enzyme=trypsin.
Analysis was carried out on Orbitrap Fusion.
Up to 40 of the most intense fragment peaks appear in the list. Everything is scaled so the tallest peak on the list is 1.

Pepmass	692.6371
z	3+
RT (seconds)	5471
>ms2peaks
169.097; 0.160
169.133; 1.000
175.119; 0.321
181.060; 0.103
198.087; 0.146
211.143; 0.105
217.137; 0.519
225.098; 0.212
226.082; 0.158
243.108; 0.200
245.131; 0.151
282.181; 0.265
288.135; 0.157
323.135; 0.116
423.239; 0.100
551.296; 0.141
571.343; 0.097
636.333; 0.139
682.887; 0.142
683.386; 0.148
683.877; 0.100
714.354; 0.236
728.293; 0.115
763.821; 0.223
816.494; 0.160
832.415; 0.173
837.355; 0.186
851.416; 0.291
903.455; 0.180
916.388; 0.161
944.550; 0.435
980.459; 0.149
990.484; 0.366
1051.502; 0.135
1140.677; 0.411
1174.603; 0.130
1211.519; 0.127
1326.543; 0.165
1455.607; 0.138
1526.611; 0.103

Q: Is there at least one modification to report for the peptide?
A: Yes, it has carbamidomethylation on C9.

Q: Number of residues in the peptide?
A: It contains 17 residues.

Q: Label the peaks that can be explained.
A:
175.119 y(1) +R
423.239 y(3) +FT
551.296 y(4) +Q
714.354 y(5) +Y
851.416 y(6) +H
980.459 y(7) +E
1051.502 y(8) +A
1211.519 y(9) +C[Carbamidomethyl]
1326.543 y(10) +D
1455.607 y(11) +E
728.293 y(11)^2
1526.611 y(12) +A
763.821 y(12)^2
837.355 y(13)^2 +F
916.388 y(15)^2 +GT
245.131 b(2) +LM
217.137 a(2)

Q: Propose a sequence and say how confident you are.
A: LMGTFAEDC[Carbamidomethyl]AEHYQFTR (almost certain, 99%)

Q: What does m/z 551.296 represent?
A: For m/z 551.296, the assignment is y(4): the last 4 residues (QFTR), charge 1+.